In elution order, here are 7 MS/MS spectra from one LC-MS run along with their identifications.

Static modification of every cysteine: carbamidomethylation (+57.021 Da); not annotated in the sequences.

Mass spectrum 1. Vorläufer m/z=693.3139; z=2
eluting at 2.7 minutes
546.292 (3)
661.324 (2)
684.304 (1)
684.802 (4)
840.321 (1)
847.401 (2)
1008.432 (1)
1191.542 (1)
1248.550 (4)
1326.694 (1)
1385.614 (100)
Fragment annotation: 546.292 = y4, 661.324 = y5, 684.304 = p-H2O(2+), 684.802 = p-NH3(2+), 840.321 = b7, 847.401 = y6, 1191.542 = y9, 1248.550 = y10, 1385.614 = p
First choice: HGESQWN[Deamidated]KENR (strong)
Elemental formula: C57H84N20O21 | Precursor error: +0.9 ppm

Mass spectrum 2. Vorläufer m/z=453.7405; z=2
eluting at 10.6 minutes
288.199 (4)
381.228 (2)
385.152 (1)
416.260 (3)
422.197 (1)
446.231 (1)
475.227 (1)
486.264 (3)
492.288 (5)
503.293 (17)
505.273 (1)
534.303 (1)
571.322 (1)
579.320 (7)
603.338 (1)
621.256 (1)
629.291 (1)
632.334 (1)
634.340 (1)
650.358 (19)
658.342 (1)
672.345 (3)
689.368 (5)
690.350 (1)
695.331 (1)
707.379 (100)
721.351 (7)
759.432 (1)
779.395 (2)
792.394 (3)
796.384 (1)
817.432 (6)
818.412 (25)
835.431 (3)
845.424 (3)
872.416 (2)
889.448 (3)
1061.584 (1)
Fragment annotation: 288.199 = y2, 416.260 = y3, 486.264 = y4-NH3, 503.293 = y4, 650.358 = y5, 689.368 = y6-H2O, 690.350 = y6-NH3, 707.379 = y6, 817.432 = y7-H2O, 818.412 = y7-NH3, 835.431 = y7
First choice: AQGFSQLR (very strong)
Elemental formula: C39H63N13O12 | Precursor error: -6.0 ppm

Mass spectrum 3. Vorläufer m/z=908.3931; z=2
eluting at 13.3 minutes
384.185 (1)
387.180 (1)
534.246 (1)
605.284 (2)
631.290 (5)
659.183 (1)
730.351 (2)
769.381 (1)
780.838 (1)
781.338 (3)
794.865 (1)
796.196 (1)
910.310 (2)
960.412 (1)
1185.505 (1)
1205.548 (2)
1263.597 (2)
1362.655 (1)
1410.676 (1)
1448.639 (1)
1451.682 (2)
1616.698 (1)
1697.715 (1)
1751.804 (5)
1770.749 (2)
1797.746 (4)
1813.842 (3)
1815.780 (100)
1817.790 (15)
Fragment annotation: 631.290 = y5, 780.838 = y14(2+), 960.412 = y8, 1185.505 = b12, 1815.780 = p
First choice: PGTPAADM[Oxidation]VDDVPEEEK (strong)
Elemental formula: C75H118N18O32S | Precursor error: -9.0 ppm

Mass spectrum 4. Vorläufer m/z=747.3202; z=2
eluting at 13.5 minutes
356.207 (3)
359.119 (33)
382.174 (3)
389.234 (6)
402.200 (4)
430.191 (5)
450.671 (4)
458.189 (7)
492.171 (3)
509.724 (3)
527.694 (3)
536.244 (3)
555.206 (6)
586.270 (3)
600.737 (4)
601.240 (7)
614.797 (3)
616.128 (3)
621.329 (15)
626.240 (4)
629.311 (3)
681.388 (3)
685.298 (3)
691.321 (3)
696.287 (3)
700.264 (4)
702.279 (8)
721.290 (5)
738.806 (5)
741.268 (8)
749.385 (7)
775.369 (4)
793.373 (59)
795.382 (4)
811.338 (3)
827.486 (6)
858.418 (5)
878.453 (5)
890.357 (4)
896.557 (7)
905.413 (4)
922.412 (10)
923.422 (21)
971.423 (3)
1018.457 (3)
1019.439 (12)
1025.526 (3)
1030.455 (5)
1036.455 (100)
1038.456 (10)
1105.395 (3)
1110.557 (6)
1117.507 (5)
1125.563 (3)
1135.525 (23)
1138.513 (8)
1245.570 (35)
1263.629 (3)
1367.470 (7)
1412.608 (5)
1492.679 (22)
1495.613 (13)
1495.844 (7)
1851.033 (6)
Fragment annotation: 359.119 = b3, 389.234 = y3, 430.191 = a4, 458.189 = b4, 509.724 = y9-H2O(2+), 555.206 = b5-NH3, 621.329 = y5, 738.806 = p-NH3(2+), 741.268 = b7-NH3, 775.369 = y7-H2O, 793.373 = y7, 922.412 = y8, 1018.457 = y9-H2O, 1019.439 = y9-NH3, 1036.455 = y9, 1105.395 = b10, 1117.507 = y10-H2O, 1135.525 = y10, 1245.570 = y11-H2O
First choice: DDQVNEGDMTIEK (very strong)
Elemental formula: C59H96N16O27S | Precursor error: -6.2 ppm

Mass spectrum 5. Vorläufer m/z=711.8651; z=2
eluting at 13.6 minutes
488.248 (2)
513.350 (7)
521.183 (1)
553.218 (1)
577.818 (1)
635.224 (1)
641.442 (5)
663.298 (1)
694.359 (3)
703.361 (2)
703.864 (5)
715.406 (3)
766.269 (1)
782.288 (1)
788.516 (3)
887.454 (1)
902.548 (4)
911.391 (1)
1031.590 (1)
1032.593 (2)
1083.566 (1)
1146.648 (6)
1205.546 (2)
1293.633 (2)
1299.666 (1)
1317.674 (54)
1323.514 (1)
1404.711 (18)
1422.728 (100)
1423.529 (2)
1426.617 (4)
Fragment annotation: 513.350 = y4, 521.183 = b4, 635.224 = b5, 641.442 = y5, 703.361 = p-NH3(2+), 782.288 = b6, 788.516 = y6, 902.548 = y7, 1031.590 = y8, 1422.728 = p
First choice: EFDENFKPLKR (strong)
Elemental formula: C65H99N17O19 | Precursor error: -10.3 ppm

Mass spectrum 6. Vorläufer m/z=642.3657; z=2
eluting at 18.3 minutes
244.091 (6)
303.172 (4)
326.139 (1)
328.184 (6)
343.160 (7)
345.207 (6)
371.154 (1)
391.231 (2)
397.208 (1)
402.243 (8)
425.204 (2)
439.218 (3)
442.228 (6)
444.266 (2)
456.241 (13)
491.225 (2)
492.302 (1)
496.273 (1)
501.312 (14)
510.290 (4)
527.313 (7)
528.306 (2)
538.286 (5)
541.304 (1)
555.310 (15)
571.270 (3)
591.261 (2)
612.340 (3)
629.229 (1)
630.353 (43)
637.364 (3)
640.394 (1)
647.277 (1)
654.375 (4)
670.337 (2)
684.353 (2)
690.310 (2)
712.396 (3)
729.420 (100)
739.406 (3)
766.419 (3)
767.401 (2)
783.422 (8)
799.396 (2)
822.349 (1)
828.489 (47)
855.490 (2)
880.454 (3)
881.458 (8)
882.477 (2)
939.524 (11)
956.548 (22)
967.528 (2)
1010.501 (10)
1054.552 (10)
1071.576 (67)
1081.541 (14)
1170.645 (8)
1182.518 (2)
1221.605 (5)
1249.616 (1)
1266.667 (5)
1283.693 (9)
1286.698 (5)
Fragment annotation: 244.091 = internal DQ, 303.172 = y2, 328.184 = b3, 343.160 = internal VDQ, 402.243 = y3, 439.218 = b4-NH3, 442.228 = internal VDQV, 456.241 = b4, 501.312 = y4, 527.313 = a5, 538.286 = b5-NH3, 555.310 = b5, 612.340 = y5-H2O, 630.353 = y5, 654.375 = b6, 712.396 = y6-NH3, 729.420 = y6, 783.422 = b7, 828.489 = y7, 882.477 = b8, 939.524 = y8-NH3, 956.548 = y8, 1054.552 = y9-NH3, 1071.576 = y9, 1170.645 = y10
First choice: LVDQVVEVVQR (very strong)
Elemental formula: C56H98N16O18 | Precursor error: -6.0 ppm

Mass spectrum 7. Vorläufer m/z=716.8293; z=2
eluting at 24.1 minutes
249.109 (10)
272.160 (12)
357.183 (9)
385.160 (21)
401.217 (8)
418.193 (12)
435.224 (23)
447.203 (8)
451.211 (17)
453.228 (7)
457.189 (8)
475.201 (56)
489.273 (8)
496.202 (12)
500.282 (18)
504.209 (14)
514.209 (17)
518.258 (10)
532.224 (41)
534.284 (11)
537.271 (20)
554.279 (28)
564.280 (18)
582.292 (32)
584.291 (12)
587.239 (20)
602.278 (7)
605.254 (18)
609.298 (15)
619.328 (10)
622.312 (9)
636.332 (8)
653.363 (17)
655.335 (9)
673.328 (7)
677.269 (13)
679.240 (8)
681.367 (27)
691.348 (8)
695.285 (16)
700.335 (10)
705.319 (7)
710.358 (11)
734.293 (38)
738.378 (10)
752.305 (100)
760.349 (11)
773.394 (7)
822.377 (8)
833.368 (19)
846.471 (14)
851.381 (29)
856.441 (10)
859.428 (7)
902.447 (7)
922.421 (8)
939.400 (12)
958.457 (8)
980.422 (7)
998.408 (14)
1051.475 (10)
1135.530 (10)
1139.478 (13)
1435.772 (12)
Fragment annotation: 249.109 = y2, 272.160 = internal SLA, 435.224 = b4, 457.189 = y4-H2O, 475.201 = y4, 514.209 = y5-H2O, 532.224 = y5, 564.280 = b5-H2O, 582.292 = b5, 653.363 = a6, 677.269 = y6-H2O, 681.367 = b6, 695.285 = y6, 734.293 = y7-H2O, 738.378 = b7, 752.305 = y7, 833.368 = y8-H2O, 851.381 = y8, 958.457 = b9, 980.422 = y9-H2O, 1051.475 = y10-H2O
First choice: YSLAFVGYGPETE (very strong)
Elemental formula: C67H93N13O22 | Precursor error: -8.2 ppm

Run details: Proteolysis: trypsin. Note that the instrument was timsTOF Pro.